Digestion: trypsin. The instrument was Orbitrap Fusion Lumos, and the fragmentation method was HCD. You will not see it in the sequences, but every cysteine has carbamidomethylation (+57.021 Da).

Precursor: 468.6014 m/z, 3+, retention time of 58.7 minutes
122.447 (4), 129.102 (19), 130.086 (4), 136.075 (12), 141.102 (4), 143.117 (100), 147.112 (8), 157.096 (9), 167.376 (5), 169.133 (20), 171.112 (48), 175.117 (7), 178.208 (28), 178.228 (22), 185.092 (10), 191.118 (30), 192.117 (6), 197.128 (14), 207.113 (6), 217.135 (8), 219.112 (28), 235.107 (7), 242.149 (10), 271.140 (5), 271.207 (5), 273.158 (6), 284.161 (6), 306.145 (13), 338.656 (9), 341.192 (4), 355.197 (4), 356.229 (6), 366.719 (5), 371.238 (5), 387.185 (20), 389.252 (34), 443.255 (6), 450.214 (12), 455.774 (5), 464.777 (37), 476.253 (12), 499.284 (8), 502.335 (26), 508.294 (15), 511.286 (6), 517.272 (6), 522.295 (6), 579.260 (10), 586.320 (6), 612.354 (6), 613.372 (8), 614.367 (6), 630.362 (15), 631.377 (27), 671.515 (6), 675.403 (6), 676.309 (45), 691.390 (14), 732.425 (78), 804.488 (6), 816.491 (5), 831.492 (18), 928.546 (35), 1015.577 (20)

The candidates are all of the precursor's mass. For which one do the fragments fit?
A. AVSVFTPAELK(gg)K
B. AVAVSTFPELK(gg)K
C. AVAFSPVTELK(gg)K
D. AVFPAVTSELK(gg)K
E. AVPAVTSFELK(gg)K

Option: C; peptide: AVAFSPVTELK(gg)K.

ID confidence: almost certain
Fragment ions:
a2	143.117
y5	732.425
b2	171.112
y7++	464.777
y7	928.546
y2	389.252
int AF-CO	191.118
int AF	219.112
y4	631.377
y3	502.335
y8	1015.577
int PV-CO	169.133
y1-H2O	129.102
y6	831.492
y8++	508.294
int PV	197.128
int AFS	306.145
b5	476.253
b3	242.149
int SP	185.092
int SP-CO	157.096
y8-H2O++	499.284
y1	147.112
y4-H2O	613.372
int FS	235.107
int TELK(gg)	586.320
int LK(gg)	356.229
int SPV	284.161
int FS-CO	207.113
y5++	366.719
y7-H2O++	455.774
y2-H2O	371.238
y1-NH3	130.086